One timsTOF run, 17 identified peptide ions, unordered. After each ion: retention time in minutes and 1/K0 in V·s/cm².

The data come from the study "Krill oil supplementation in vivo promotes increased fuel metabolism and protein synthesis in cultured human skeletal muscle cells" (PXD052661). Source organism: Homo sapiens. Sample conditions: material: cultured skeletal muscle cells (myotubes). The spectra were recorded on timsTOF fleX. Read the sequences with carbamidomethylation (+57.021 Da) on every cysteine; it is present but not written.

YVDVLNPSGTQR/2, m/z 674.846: 21.5 min, 1/K0 0.887
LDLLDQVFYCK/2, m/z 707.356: 47.2 min, 1/K0 0.906
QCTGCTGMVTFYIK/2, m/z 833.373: 31.5 min, 1/K0 0.970
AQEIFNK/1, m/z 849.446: 11.1 min, 1/K0 1.219
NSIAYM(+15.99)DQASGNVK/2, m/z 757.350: 12.0 min, 1/K0 0.911
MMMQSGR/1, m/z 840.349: 8.3 min, 1/K0 1.210
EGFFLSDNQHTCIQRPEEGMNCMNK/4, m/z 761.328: 26.6 min, 1/K0 0.898
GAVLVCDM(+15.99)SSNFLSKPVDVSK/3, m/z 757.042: 29.9 min, 1/K0 0.876
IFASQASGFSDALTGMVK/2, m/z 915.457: 41.3 min, 1/K0 1.040
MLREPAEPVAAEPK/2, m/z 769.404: 15.6 min, 1/K0 0.950
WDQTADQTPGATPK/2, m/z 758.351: 13.3 min, 1/K0 0.907
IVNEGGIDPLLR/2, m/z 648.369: 30.0 min, 1/K0 0.884
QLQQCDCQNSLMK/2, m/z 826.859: 14.4 min, 1/K0 0.950
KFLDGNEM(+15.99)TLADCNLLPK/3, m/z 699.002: 32.6 min, 1/K0 0.899
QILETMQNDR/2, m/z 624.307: 16.8 min, 1/K0 0.863
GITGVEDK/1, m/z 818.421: 9.1 min, 1/K0 1.202
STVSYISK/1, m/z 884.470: 11.8 min, 1/K0 1.253